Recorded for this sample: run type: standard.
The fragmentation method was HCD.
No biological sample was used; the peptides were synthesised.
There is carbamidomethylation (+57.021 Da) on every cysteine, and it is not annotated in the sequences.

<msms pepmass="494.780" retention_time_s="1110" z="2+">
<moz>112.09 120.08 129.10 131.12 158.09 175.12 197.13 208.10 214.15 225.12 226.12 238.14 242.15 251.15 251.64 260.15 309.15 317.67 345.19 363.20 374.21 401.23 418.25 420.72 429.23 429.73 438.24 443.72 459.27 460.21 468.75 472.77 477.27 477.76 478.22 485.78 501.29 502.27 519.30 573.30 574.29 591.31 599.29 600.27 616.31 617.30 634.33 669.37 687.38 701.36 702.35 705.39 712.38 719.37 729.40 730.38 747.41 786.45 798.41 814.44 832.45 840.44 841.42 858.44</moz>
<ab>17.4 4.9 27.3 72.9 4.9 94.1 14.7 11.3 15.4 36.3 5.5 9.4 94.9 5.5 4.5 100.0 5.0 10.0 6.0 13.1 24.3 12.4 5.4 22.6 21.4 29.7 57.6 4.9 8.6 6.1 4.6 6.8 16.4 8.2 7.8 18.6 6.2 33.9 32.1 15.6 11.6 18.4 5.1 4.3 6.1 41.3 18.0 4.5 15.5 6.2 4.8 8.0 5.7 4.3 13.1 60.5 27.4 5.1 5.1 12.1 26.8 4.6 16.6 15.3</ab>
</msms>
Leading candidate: LQLDTSRR
Confidence: 99%
Calculated mass: 987.5461 Da
Matched intensity: 67%
Backbone bonds with an ion: 6 of 7
Precursor neutral mass: 987.545 Da
Residues whose order the peaks leave open: S6-R7
Matched peaks:
ion	m/z
imm R-NH3	112.09
y1-NH3	158.09
y1	175.12
a2	214.15
b2-NH3	225.12
b2	242.15
y4-H2O++	251.15
y4-NH3++	251.64
y4++	260.15
y5-NH3++	309.15
y5++	317.67
int(TSR)	345.19
y6++	374.21
y3-NH3	401.23
y3	418.25
y7-H2O++	429.23
y7-NH3++	429.73
y7++	438.24
p-H2O++	485.78
y4-H2O	501.29
y4-NH3	502.27
y4	519.30
y5-H2O	616.31
y5-NH3	617.30
y5	634.33
y6-H2O	729.40
y6-NH3	730.38
y6	747.41
a7	786.45
b7	814.44
y7-NH3	858.44